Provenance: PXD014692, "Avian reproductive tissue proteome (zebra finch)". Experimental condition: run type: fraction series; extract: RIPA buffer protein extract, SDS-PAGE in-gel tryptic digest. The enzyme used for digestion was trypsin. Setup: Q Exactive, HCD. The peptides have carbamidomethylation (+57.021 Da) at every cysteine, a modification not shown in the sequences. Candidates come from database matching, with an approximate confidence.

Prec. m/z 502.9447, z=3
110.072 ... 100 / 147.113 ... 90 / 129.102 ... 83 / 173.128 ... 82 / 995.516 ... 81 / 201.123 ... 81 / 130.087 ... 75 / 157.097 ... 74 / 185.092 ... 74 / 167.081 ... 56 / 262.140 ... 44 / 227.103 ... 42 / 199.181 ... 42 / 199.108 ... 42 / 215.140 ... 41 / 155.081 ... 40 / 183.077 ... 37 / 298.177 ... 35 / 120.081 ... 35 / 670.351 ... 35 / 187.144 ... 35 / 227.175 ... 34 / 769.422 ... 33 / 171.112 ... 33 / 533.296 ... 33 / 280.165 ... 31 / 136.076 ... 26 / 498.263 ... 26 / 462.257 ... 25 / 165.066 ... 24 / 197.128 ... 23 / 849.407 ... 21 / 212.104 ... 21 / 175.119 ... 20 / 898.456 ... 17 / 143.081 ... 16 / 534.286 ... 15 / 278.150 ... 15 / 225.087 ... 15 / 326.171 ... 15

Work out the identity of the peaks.
147.113 y1 +K | 262.140 y2 +D | 462.257 y4 +SL | 533.296 y5 +A | 670.351 y6 +H | 769.422 y7 +V | 898.456 y8 +E | 995.516 y9 +P | 498.263 y9(2+) | 185.092 b2 +PS | 298.177 b3 +L | 129.102 y1-H2O | 130.087 y1-NH3 | 167.081 b2-H2O | 280.165 b3-H2O | 157.097 a2 | 171.112 int. TP-CO | 173.128 int. SL-CO | 187.144 int. LT-CO | 197.128 int. LT-H2O | 199.108 int. TP | 199.181 int. LL-CO | 201.123 int. SL | 215.140 int. LT | 227.103 int. PE | 227.175 int. LL | 326.171 int. PEV | 110.072 imm(H)

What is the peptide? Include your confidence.
PSLLTPEVHASLDK
Assignment confidence: firm